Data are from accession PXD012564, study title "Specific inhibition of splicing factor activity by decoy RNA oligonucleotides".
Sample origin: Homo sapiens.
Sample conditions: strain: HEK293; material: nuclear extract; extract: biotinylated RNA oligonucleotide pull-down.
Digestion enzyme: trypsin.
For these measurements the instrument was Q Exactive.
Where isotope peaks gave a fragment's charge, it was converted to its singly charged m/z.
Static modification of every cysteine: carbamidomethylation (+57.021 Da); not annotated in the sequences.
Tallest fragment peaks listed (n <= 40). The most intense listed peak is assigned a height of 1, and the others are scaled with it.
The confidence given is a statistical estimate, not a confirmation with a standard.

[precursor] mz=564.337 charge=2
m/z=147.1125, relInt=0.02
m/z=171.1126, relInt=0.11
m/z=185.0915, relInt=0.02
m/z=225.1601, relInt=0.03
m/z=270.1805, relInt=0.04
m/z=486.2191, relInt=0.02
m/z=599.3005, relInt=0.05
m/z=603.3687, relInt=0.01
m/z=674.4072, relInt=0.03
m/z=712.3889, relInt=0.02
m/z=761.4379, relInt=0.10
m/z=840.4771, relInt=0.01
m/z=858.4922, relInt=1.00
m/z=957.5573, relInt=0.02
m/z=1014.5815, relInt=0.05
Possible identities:
1. IGVPSATEIIK - 0.99
Mods: none | Elemental formula: C51H90N12O16 | Calculated mass: 1126.6598 Da | Matched intensity: 96% | Measured neutral mass: 1126.659 Da | Order not fixed by the main ion series: T7-I10
Ion assignments: 147.1125: y1 +K, 603.3687: y5, 674.4072: y6 +A, 761.4379: y7 +S, 858.4922: y8 +P, 957.5573: y9 +V, 1014.5815: y10 +G, 171.1126: b2 +IG, 270.1805: b3 +V, 840.4771: y8-H2O, 185.0915: internal-PS, 486.2191: internal-PSATE, 599.3005: internal-PSATEI